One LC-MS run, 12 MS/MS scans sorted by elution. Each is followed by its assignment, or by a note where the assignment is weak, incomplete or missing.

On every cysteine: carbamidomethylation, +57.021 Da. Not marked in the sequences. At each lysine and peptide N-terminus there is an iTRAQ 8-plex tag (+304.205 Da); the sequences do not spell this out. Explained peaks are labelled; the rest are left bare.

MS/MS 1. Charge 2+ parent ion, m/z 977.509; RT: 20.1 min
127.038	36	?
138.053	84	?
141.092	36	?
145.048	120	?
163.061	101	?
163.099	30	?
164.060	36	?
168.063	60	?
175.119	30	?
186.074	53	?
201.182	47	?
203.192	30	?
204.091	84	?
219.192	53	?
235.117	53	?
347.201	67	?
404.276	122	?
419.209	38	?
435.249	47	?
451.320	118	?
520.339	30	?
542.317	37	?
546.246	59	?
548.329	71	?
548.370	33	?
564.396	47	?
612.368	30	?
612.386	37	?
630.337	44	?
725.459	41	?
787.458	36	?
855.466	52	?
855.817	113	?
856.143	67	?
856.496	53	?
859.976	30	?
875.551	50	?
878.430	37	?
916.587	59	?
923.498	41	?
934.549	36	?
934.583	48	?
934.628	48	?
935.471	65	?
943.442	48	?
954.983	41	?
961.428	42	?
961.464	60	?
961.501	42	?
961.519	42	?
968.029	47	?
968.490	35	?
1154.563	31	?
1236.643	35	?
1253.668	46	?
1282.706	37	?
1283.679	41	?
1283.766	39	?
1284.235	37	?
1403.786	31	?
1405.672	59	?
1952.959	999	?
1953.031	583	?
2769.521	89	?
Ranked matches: no confident match
Measured neutral mass: 1953.003 Da

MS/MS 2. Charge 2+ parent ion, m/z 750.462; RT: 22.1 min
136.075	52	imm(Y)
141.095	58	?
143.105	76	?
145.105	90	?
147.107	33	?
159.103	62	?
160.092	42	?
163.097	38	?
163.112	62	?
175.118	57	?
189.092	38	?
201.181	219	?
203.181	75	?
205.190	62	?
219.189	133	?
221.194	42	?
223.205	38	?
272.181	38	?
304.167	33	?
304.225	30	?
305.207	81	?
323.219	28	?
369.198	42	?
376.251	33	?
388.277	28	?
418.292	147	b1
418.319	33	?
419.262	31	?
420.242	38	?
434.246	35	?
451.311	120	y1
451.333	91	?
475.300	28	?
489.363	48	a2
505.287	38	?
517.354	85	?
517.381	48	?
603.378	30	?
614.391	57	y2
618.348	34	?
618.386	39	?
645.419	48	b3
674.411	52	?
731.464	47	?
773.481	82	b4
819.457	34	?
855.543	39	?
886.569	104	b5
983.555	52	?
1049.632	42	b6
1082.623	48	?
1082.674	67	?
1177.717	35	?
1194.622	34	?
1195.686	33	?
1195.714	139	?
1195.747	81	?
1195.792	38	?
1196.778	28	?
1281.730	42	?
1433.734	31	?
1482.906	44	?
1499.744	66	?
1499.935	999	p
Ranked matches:
#1 LVQQLYK (confidence 60%)
Measured neutral mass: 1498.909 Da

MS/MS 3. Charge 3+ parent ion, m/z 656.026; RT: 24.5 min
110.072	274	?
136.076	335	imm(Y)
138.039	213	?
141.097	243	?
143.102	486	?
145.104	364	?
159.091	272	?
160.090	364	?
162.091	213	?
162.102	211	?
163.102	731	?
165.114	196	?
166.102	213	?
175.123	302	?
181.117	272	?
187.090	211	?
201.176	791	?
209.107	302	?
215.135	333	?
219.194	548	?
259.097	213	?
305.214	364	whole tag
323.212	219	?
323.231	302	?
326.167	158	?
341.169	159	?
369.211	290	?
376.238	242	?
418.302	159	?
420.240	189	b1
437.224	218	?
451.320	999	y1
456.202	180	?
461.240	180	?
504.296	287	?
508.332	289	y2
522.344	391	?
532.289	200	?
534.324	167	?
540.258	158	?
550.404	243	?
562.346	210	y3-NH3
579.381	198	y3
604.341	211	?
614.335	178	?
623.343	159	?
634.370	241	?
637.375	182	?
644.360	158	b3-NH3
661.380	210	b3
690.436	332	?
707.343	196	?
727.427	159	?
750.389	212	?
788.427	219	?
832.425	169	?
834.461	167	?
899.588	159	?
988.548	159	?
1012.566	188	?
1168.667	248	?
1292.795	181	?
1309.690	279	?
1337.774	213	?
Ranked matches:
#1 DLQFLSDYTAGK (confidence 35%)
Measured neutral mass: 1965.056 Da

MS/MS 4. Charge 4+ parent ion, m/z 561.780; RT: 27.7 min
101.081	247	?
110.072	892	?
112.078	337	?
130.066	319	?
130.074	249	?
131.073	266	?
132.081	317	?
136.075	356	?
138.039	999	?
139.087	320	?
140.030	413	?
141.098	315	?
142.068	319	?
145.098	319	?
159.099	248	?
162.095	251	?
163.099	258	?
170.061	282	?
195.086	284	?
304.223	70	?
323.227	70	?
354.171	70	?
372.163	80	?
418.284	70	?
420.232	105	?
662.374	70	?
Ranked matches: not identified
Measured neutral mass: 2243.091 Da

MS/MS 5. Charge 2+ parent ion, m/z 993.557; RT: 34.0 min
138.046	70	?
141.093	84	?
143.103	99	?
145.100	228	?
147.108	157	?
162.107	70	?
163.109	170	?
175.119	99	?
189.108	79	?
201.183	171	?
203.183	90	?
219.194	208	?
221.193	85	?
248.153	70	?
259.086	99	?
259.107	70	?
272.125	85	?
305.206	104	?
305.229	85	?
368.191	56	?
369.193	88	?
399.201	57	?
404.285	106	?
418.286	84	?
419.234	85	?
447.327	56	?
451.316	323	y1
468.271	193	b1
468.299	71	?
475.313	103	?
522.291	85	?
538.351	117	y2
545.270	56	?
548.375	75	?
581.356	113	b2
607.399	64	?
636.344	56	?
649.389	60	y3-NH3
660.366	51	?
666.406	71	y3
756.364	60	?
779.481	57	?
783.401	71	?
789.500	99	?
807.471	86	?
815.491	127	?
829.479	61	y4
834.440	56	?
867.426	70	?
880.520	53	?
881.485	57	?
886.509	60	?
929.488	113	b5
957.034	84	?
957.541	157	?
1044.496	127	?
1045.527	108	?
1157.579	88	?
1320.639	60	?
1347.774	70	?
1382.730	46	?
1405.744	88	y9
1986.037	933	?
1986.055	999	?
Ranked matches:
#1 YLSNFDLYQSK (confidence 85%)
Explained intensity: 15%; Measured neutral mass: 1985.099 Da

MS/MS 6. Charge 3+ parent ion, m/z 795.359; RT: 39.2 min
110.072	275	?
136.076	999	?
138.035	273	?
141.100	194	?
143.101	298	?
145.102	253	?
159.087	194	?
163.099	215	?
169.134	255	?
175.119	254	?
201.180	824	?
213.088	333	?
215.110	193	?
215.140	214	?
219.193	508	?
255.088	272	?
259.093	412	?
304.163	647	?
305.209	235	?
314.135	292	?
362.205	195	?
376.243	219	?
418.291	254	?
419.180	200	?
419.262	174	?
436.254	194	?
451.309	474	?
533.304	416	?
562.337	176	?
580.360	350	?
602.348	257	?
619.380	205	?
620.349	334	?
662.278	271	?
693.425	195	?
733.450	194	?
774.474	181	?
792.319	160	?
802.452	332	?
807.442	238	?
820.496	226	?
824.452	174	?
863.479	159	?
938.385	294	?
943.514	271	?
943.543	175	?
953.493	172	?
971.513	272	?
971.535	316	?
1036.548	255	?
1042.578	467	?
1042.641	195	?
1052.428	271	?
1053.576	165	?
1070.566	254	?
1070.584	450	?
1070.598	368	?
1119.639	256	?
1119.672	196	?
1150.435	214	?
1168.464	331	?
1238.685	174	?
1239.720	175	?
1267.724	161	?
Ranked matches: no peptide assigned
Measured neutral mass: 2383.055 Da

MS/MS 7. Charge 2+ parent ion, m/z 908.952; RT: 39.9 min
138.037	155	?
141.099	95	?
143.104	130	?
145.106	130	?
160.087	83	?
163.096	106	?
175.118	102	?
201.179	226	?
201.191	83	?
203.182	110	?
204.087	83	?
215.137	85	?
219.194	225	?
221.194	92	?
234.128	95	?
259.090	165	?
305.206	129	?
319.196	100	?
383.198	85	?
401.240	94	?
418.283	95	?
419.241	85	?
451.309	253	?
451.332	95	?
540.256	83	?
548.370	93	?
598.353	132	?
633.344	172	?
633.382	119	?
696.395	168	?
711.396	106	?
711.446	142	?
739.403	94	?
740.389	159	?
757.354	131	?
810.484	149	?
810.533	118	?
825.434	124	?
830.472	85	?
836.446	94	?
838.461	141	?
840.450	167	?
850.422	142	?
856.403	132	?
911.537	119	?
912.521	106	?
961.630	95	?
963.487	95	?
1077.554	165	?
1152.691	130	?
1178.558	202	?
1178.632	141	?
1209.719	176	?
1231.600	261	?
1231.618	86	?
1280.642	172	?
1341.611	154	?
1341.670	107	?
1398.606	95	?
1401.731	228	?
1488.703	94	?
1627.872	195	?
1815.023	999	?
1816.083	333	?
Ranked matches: unidentified
Measured neutral mass: 1815.889 Da

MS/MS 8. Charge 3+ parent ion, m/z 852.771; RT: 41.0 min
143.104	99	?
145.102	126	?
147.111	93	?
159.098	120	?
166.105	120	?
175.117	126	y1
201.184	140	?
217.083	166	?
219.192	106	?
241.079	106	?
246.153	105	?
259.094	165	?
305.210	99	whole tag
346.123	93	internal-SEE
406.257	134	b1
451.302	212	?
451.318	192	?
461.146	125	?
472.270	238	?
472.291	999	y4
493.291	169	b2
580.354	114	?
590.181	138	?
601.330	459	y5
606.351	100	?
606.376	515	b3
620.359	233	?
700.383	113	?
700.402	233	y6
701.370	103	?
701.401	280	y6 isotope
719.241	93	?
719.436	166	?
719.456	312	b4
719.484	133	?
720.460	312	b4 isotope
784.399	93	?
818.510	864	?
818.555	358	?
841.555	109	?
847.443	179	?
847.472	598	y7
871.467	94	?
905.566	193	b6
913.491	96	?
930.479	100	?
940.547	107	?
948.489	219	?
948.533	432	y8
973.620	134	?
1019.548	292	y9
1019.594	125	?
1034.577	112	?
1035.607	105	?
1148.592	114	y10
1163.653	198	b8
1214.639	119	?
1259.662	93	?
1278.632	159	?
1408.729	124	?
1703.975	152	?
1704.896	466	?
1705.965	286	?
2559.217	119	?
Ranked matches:
#1 TSILVSEEDEEATFVEPSLR picked at isotope +1 (confidence 90%)
Explained intensity: 43%; Measured neutral mass: 2555.291 Da (M+1 peak)

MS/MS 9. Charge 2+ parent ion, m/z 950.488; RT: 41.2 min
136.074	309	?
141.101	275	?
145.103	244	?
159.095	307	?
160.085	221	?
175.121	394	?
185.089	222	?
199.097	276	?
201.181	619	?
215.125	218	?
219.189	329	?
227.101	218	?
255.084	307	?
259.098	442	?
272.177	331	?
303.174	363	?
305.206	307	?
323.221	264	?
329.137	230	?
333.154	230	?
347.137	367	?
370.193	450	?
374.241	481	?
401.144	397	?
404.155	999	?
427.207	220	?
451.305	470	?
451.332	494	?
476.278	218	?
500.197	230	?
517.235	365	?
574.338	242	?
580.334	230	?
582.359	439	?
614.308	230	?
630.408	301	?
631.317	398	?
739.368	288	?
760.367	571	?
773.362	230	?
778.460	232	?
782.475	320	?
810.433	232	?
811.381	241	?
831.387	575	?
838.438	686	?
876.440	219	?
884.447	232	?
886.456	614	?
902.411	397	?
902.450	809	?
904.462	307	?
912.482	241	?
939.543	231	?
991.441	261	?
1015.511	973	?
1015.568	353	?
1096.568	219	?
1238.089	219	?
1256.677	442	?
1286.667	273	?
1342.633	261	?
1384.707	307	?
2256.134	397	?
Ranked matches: unknown
Measured neutral mass: 1898.961 Da

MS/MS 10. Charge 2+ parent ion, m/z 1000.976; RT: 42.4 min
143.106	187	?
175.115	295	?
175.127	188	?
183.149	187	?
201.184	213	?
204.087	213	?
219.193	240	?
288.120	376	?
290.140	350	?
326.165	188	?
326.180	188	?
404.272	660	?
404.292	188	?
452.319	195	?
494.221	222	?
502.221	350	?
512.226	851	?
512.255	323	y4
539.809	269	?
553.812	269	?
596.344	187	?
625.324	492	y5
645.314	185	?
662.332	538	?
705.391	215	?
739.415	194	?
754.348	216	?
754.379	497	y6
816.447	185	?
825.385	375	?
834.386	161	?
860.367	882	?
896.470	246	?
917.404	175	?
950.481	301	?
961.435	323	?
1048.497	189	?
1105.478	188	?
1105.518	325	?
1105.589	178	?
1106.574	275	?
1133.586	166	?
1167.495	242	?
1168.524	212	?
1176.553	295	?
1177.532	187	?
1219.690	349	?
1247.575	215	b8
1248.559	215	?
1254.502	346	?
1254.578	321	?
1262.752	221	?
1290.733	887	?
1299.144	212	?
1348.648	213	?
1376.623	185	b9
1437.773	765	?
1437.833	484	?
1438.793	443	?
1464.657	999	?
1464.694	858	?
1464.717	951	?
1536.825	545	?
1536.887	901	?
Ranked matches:
#1 TFSNMCTTEISYSR (confidence 45%)
Measured neutral mass: 1999.937 Da

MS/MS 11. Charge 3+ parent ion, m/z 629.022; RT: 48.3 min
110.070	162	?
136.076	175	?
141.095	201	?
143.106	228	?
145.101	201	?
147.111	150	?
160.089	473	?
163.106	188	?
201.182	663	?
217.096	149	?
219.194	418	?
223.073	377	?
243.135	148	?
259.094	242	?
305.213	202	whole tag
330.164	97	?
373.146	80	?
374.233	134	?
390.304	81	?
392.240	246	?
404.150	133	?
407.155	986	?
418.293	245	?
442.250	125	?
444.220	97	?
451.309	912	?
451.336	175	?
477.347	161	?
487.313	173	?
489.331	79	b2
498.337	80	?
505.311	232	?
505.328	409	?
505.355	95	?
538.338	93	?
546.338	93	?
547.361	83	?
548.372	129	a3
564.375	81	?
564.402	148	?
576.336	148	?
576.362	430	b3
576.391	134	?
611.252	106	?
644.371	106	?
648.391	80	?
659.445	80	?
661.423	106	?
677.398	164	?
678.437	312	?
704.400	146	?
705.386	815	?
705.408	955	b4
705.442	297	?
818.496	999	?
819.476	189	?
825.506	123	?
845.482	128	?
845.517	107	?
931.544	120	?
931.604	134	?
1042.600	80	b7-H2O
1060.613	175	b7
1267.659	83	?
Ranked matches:
#1 AISEIIEVQM(ox)K (confidence 60%)
Measured neutral mass: 1884.044 Da

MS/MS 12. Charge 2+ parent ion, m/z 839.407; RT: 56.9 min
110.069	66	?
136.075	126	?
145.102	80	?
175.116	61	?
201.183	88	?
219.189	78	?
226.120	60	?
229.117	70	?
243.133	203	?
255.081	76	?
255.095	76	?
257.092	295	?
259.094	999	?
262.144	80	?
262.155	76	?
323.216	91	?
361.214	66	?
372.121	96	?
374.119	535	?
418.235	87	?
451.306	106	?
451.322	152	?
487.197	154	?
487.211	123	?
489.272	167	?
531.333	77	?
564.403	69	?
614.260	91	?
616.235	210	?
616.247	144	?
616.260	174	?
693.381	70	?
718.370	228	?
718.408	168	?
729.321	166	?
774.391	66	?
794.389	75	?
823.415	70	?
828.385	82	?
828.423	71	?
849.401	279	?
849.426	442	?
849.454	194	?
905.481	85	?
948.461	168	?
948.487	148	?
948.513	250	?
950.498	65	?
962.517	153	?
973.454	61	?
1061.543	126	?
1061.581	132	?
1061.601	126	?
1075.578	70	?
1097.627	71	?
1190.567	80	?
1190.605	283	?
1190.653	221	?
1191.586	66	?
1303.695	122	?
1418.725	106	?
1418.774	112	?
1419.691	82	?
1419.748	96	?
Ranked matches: no confident match
Measured neutral mass: 1676.799 Da

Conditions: The sample was obtained from Arachis hypogaea. The sample: run type: fraction series; material: shell; extract: high-pH reversed-phase peptide fraction; itraq channels: mixed treatment conditions. Protein cleavage by trypsin. Mass spectrometer used: TripleTOF 5600.